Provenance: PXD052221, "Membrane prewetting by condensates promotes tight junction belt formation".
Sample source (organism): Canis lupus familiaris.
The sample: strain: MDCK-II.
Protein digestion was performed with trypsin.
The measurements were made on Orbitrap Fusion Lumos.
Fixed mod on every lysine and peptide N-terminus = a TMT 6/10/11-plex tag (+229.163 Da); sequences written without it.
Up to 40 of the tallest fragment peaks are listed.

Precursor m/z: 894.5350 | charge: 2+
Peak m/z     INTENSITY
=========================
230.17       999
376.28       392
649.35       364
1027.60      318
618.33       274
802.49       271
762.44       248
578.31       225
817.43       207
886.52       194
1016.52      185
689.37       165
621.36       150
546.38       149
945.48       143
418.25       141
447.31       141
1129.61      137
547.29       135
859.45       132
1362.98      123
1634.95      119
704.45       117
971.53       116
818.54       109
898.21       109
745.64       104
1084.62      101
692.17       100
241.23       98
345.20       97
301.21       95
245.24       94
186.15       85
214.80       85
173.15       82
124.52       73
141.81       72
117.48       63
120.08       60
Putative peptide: DTTAAQQALLVAK [99%]
Formula: C73[13C]8H140N18[15N]2O24
Theoretical neutral mass: 1787.0558 Da
Mass error: -0.2 ppm
Bonds covered: 11 of 12
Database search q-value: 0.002
Residues the ladder does not order: none
Fragment annotation:
| m/z | ion |
|---|---|
| 230.17 | intact tag |
| 345.20 | b1 |
| 376.28 | y1 |
| 418.25 | a2 |
| 447.31 | y2 |
| 546.38 | y3 |
| 547.29 | b3 |
| 618.33 | b4 |
| 689.37 | b5 |
| 817.43 | b6 |
| 945.48 | b7 |
| 1016.52 | b8 |
| 1129.61 | b9 |